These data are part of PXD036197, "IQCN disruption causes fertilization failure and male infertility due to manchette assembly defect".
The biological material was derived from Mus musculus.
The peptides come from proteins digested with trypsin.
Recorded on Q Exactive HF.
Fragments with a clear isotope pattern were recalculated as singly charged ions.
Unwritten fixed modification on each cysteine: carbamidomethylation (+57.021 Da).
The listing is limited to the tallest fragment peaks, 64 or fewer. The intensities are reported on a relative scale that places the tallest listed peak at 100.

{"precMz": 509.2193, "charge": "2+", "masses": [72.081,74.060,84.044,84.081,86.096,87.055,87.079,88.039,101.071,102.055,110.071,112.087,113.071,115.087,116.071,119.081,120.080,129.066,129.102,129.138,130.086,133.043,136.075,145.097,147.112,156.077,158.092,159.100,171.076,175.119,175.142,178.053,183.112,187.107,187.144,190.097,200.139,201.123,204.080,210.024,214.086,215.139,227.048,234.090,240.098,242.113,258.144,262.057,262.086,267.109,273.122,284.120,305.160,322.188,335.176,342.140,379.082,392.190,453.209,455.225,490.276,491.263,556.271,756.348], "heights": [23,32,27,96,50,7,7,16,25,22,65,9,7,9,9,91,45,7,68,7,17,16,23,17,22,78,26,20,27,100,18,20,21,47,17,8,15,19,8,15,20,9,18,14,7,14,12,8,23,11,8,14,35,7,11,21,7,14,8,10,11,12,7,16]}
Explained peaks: {"y1": 156.077, "y3": 342.140, "y4": 455.225, "y5": 556.271, "y7": 756.348, "b2": 262.086, "y2-H2O": 267.109, "a1": 74.060, "a2": 234.090, "imm(E-H2O)": 84.044, "imm(L/I)": 86.096, "imm(E)": 102.055, "imm(H)": 110.071, "imm(C(cam))": 133.043}
Candidate: TCAETLGEH, probability 80%
Neutral mass: 1016.424 Da